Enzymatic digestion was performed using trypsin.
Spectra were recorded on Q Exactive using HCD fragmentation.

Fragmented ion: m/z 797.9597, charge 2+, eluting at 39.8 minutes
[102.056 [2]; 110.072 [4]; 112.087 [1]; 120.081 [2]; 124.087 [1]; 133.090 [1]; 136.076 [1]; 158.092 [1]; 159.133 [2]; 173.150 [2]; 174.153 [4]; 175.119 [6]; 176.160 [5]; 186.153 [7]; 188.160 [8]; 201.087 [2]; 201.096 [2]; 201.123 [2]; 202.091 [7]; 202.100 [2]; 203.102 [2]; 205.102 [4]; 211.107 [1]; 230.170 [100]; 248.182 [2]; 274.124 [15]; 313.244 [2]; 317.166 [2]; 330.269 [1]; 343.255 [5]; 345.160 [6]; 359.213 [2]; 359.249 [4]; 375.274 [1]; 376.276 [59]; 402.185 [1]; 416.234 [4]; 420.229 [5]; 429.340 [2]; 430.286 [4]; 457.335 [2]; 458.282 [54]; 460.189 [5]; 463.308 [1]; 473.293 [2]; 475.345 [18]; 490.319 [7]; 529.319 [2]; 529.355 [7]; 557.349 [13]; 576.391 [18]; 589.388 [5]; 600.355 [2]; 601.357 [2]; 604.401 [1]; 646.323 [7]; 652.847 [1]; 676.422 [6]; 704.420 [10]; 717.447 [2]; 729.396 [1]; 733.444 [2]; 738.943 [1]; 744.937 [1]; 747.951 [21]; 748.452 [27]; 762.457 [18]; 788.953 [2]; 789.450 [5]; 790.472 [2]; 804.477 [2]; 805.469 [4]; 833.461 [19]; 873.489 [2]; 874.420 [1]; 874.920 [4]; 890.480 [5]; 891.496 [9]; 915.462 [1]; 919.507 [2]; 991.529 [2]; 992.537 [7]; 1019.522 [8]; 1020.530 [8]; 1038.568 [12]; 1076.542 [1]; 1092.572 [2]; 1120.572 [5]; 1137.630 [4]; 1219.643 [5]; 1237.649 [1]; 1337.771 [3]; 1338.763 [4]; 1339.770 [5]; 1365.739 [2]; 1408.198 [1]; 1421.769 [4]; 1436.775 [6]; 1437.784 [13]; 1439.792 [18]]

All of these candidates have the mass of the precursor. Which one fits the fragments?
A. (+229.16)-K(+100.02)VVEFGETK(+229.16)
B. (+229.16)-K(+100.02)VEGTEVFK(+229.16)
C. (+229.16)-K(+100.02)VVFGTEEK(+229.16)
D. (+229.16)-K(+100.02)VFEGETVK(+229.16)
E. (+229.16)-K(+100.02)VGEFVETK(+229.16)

Answer: D
How many b and y ions does each candidate match? 6 for A, 6 for B, 6 for C, 15 for D and 7 for E.

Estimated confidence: strong
Marked peaks:
imm E 102.06
imm F 120.08
internal TV 201.12
tag ion 230.17
y(1)-NH3+ 359.25
y(1)+ 376.28
a(1)+ 430.29
y(2)-H2O+ 457.34
b(1)+ 458.28
y(2)+ 475.35
a(2)+ 529.36
b(2)+ 557.35
y(3)+ 576.39
a(3)+ 676.42
b(3)+ 704.42
y(5)+ 762.46
p-H2O++ 788.95
p-NH3++ 789.45
a(4)+ 805.47
b(4)+ 833.46
y(6)-H2O+ 873.49
b(5)+ 890.48
y(6)+ 891.50
a(6)+ 991.53
b(6)+ 1019.52
b(6)+ iso1 1020.53
y(7)+ 1038.57
a(7)+ 1092.57
b(7)+ 1120.57
y(8)+ 1137.63
b(8)+ 1219.64